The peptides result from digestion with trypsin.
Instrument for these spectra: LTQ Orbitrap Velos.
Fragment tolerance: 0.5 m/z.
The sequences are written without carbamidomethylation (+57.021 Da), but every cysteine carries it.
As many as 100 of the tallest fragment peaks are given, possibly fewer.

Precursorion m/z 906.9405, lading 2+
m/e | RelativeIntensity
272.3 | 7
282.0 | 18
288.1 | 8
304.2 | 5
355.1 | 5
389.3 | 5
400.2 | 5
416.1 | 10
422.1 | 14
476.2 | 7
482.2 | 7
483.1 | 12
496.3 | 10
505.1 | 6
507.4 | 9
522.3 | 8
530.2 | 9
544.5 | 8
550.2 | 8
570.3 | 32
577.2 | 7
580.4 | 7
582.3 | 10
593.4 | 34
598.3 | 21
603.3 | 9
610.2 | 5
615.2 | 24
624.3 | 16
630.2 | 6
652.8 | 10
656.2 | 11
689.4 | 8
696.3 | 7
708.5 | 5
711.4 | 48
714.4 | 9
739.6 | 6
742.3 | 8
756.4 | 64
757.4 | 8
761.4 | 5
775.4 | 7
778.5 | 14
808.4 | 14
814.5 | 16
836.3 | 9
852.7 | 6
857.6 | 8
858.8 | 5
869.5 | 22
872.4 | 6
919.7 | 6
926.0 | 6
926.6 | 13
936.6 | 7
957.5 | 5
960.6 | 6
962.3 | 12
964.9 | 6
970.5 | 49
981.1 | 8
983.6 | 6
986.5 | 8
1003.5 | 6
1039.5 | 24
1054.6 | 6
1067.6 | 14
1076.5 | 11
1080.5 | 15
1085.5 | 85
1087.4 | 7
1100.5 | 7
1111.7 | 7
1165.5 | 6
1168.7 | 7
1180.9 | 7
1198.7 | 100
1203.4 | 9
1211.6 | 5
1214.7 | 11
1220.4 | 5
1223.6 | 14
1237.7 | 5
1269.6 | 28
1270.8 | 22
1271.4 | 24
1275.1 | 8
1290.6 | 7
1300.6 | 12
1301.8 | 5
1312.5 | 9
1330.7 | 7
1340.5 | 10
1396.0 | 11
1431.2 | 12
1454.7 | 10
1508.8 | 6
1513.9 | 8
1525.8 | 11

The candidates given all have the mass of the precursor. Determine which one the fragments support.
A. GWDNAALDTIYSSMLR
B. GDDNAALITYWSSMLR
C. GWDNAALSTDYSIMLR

Option A, GWDNAALDTIYSSMLR.

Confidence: 0.99
Identified fragments: y2 = 288.1, y5 = 593.4, b6-NH3 = 598.3, b6 = 615.2, b7-NH3 = 711.4, y6 = 756.4, y6 isotope = 757.4, y7 = 869.5, y8 = 970.5, b10-H2O = 1039.5, y9 = 1085.5, y10 = 1198.7, y11 = 1269.6, b12-NH3 = 1290.6, y13 = 1454.7, b14-NH3 = 1508.8, b14 = 1525.8